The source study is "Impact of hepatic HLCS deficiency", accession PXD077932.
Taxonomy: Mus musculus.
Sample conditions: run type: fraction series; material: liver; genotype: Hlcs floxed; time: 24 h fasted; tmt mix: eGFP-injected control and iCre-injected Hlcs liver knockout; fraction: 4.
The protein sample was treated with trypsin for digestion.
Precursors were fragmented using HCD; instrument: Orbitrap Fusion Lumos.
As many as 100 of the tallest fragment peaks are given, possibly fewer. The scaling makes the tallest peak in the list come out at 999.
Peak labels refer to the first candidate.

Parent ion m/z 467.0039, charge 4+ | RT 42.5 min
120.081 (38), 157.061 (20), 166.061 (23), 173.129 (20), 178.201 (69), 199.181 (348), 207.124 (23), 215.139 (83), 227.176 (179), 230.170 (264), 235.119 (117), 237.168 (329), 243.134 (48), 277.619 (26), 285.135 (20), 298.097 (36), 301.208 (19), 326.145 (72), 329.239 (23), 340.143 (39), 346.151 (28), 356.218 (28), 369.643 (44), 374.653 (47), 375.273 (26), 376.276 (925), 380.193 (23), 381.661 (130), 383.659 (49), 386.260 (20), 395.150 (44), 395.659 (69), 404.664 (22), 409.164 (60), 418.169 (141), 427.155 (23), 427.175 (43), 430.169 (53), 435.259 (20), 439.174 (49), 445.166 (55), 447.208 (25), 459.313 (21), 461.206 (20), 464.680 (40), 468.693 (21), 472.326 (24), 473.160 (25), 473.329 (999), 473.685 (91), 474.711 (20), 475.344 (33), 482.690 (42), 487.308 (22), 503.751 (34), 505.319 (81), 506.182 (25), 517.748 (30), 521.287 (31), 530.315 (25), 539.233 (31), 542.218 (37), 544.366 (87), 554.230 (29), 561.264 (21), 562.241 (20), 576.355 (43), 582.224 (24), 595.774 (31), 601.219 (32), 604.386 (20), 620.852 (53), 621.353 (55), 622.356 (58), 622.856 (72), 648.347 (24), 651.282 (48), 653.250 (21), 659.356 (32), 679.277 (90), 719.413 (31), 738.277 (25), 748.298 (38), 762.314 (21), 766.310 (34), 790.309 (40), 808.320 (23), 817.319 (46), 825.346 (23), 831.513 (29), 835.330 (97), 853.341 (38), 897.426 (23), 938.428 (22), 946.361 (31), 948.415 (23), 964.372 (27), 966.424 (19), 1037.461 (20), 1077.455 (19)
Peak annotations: y1+ = 376.28, y2+ = 473.33, y2++ = 237.17, y3+ = 544.37, y6+ = 831.51, b2+ = 227.18, b3+ = 356.22, b7+ = 897.43, b8++ = 517.75, b9++ = 561.26, b4-H2O+ = 435.26, b10-H2O++ = 595.77, a2+ = 199.18, internal-PH-CO = 207.12, internal-LE-CO = 215.14, internal-PH = 235.12, internal-LE = 243.13, internal-FH = 285.14, internal-HC[+57.0215] = 298.10, internal-PHC[+57.0215] = 395.15, internal-HC[+57.0215]F = 445.17, internal-PHC[+57.0215]F = 542.22, internal-HC[+57.0215]FH = 582.22, internal-PHC[+57.0215]FH = 679.28, internal-PHC[+57.0215]FHS = 766.31, imm F = 120.08, intact tag = 230.17
Likeliest peptide: LLEPHC[+57.0215]FHSSLAPK[+229.1629], probability 99%
PTMs: carbamidomethylation on C6 and a TMT 6/10/11-plex tag on K14
Elemental formula: C82[13C]4H134N21[15N]O22S
Precursor error: -0.2 ppm
Backbone bonds with an ion: 8 of 13
Species: Mus musculus
Stretches of unproven order: P4-F7, S10-L11